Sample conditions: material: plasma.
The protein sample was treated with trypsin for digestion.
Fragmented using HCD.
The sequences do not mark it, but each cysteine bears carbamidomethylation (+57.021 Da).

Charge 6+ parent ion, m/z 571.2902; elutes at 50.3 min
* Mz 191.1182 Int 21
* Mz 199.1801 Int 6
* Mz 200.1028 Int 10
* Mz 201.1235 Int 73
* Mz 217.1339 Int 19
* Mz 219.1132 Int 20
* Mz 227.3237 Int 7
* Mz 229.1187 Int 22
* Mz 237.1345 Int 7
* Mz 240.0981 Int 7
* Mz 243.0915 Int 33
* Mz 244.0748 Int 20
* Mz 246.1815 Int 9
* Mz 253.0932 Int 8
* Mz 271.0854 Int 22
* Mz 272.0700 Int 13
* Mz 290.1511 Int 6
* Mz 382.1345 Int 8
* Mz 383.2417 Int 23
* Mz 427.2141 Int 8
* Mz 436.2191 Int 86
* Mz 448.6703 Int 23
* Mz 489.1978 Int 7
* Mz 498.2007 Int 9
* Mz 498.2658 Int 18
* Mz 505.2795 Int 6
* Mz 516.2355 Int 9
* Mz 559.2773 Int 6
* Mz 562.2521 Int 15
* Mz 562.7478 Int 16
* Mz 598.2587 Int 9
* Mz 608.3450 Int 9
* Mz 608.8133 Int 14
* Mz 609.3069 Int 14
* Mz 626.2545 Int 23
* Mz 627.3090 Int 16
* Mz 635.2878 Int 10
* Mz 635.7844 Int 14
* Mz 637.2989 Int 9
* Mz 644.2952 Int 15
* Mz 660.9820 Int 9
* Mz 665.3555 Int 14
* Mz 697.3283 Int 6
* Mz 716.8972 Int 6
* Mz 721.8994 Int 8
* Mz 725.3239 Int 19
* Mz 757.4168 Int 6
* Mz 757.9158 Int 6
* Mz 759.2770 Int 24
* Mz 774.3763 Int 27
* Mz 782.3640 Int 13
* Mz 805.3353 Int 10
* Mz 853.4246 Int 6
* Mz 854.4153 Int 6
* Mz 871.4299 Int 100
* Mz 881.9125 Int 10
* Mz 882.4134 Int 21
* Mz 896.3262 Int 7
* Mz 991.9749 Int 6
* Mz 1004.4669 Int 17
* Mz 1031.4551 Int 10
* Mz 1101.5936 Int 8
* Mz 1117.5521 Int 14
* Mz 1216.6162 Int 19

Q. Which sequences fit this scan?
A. DLGEENFKALVLIAFAQYLQQCPFEDHVK
Certainty: almost certain

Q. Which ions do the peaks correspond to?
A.
871.43	y7
436.22	y7^2+
201.12	a2
774.38	y6
383.24	y3
626.25	int(PFEDH)
229.12	b2
191.12	int(AF-CO)
882.41	y14^2+ isotope
219.11	int(AF)
1216.62	b11
725.32	int(PFEDHV)
498.27	y4
1004.47	b9
627.31	y5
644.30	y10^2+
665.36	b12^2+
635.78	y10-NH3^2+
1117.55	b10
608.81	b11^2+
782.36	y12^2+
805.34	b7
200.10	int(AQ)
1031.46	y8
635.29	y10-H2O^2+
881.91	y14^2+
660.98	y16^3+
637.30	y15^3+
516.24	y8^2+
246.18	y2
721.90	b13^2+
382.13	int(EDH)
427.21	y7-H2O^2+
253.09	int(DH)
489.20	int(PFED)
237.13	int(HV)
853.42	y7-H2O
559.28	b10^2+
757.92	b14^2+ isotope
290.15	int(AFA)
757.42	b14^2+